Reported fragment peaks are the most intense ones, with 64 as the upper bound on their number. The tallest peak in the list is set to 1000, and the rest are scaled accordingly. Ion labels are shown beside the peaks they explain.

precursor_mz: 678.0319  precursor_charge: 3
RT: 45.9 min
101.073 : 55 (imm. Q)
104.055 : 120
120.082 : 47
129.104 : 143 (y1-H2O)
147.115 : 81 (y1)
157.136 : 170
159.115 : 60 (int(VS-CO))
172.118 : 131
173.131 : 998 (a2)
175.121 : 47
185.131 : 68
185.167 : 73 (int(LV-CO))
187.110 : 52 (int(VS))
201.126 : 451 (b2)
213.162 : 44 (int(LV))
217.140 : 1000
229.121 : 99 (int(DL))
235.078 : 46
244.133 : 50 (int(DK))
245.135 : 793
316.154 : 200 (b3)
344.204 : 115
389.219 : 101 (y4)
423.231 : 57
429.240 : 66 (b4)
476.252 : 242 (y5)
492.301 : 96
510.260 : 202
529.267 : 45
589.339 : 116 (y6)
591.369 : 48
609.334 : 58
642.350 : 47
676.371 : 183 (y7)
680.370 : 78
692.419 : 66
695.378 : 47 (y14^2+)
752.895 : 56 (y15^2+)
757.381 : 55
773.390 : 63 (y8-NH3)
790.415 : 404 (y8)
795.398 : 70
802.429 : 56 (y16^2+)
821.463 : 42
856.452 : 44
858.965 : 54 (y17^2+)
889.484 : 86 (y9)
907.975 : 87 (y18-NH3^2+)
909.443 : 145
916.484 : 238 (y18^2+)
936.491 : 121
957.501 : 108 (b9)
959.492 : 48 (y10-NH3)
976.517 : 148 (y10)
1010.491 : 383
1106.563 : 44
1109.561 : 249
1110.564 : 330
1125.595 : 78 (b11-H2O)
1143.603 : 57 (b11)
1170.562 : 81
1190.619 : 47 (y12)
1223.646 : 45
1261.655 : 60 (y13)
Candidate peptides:
* TVDLVDKADVSVNSLSGGQK, 99%
Modifications: none
Molecular formula: C85H146N24O33
Precursor error: +12.5 ppm
Share of listed intensity explained: 49%
Cleavages seen: 16 of 19
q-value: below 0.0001
From protein: Amino acid ABC transporter ATP-binding protein (KII88_01915, A0AB35FY04)
Protein positions: 131-150
Species: Leuconostoc gelidum
Stretches of unproven order: T1-V2, G17-Q19
Probable second peptide in the scan: MLVTNDAVSFEK, charge 2, m/z 677.35; its peaks: b2 245.135, b3 344.204, y3 423.231, y4 510.260, y5 609.334, y6 680.370, y7 795.398, y8 909.443, y9 1010.491, y10 1109.561

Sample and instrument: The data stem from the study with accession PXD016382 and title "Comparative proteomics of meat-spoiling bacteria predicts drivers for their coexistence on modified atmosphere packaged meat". Conditions of this sample: material: bacterial cells; medium: meat simulation medium; time: exponential growth phase. The digestion used trypsin. The instrument was Q Exactive HF-X, and the fragmentation method was HCD.